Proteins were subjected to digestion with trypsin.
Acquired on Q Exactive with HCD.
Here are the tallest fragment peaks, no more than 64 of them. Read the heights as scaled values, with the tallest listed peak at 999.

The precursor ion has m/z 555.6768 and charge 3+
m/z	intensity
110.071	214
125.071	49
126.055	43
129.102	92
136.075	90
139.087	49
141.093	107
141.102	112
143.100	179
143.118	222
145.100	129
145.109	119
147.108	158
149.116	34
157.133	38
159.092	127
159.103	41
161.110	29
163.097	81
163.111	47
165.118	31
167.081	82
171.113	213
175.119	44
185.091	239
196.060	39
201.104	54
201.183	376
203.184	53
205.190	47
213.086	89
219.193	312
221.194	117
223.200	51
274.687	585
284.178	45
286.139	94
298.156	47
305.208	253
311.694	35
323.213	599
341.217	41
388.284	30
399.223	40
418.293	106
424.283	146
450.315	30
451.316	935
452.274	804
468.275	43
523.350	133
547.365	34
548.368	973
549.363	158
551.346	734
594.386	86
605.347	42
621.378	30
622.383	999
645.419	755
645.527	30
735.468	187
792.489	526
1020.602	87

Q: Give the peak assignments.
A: 622.383 b_3, 548.368 y_2, 451.316 y_1, 452.274 b_1, 645.419 y_3, 551.346 b_2, 323.213 y_3^2, 274.687 y_2^2, 792.489 b_5, 185.091 internal DP-28, 143.118 internal VA-28, 171.113 internal VA, 735.468 b_4, 424.283 a_1, 523.350 a_2, 286.139 internal GID, 213.086 internal DP, 1020.602 b_7, 594.386 a_3, 341.217 internal VALG, 399.223 internal LGID

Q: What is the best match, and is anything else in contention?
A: [iTRAQ8plex]-FVALGIDPPK[iTRAQ8plex]
Estimated probability: 0.99

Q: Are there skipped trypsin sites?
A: It has none.

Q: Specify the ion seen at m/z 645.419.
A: For m/z 645.419, the assignment is y_3: the last 3 residues (PPK), charge 1+.

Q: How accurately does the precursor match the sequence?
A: Since the calculated m/z is 555.6780, the error works out to -2.2 ppm.

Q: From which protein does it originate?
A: AAA+ ATPase domain-containing protein (PCOR1329_LOCUS42811, A0ABN9TWX9, Prorocentrum cordatum), residues 261 to 270 (other genes whose proteins hold it: 1).